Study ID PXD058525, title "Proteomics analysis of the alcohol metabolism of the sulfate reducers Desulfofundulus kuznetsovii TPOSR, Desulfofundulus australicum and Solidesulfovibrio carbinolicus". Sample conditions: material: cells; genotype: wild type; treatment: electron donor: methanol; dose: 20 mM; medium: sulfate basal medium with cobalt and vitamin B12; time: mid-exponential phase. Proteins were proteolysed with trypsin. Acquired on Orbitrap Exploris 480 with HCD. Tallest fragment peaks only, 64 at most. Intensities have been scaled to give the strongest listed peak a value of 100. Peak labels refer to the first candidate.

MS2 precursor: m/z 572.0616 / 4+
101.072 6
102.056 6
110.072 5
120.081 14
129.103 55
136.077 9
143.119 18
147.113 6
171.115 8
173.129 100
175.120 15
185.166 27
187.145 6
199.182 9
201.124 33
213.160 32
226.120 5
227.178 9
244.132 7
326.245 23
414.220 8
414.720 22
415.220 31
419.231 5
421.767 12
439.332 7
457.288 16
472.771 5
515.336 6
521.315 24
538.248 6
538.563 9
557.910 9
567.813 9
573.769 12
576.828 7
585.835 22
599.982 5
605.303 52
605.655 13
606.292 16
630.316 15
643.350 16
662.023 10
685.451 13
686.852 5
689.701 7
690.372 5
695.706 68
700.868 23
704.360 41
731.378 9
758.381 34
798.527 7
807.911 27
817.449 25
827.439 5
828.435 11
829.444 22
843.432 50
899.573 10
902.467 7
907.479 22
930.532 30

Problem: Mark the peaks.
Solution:
175.12 → y1
421.77 → y7++
457.29 → y8++
521.32 → y9++
585.84 → y10++
643.35 → y11++
700.87 → y12++
758.38 → y13++
807.91 → y14++
843.43 → y15++
907.48 → y16++
662.02 → y18+++
695.71 → y19+++
201.12 → b2
576.83 → y10-H2O++
173.13 → a2
143.12 → int GI-CO
171.12 → int GI
185.17 → int IV-CO
213.16 → int IV
101.07 → imm(Q)
102.06 → imm(E)

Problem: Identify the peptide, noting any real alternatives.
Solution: SLTGIKAVDDDEQAGIEIVRR
Conf.: near certain, 99%

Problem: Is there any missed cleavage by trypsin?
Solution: After K6 and R20; 2 in total.

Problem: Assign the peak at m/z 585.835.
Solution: For m/z 585.835, the assignment is y10++: the last 10 residues (EQAGIEIVRR), charge 2+.